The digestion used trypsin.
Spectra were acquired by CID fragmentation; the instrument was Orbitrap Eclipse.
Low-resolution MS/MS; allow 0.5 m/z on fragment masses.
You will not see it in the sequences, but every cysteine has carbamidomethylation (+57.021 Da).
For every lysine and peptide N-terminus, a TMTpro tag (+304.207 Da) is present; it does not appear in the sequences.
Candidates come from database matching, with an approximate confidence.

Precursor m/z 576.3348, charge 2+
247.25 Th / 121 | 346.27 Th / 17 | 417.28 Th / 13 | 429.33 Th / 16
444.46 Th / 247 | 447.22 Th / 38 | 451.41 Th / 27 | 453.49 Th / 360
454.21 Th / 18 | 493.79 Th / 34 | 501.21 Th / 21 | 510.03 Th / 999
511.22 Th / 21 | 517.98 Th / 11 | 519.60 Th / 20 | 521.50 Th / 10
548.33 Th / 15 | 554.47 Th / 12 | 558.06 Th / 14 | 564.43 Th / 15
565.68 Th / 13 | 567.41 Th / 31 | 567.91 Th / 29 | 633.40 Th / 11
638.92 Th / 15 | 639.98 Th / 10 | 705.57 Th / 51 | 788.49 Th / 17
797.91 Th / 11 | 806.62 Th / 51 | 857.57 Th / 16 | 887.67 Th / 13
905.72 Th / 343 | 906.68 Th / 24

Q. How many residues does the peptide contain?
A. The peptide has 7 residues.

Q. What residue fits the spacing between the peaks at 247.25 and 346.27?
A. Gap of 99.02 observed, consistent with residue mass 99.07 for valine (V).

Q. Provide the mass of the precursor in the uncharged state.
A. By the relation M = (m/z − 1.00728) × 2, M is 1150.655 Da.

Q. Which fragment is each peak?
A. 247.25 -> y(2) +LD; 346.27 -> y(3) +V; 447.22 -> y(4) +T; 705.57 -> b(3) +TLW; 806.62 -> b(4) +T; 905.72 -> b(5) +V; 567.41 -> parent-H2O++; 906.68 -> b(5) 13C

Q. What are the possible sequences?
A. {"TLWTVLD": 0.98}

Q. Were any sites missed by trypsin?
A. None were missed.

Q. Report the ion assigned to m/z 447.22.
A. That's y(4) at m/z 447.22, in other words the last 4 residues (TVLD), charge 1+.

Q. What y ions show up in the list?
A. y2, y3 and y4.

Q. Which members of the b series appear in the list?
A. b3, b4 and b5.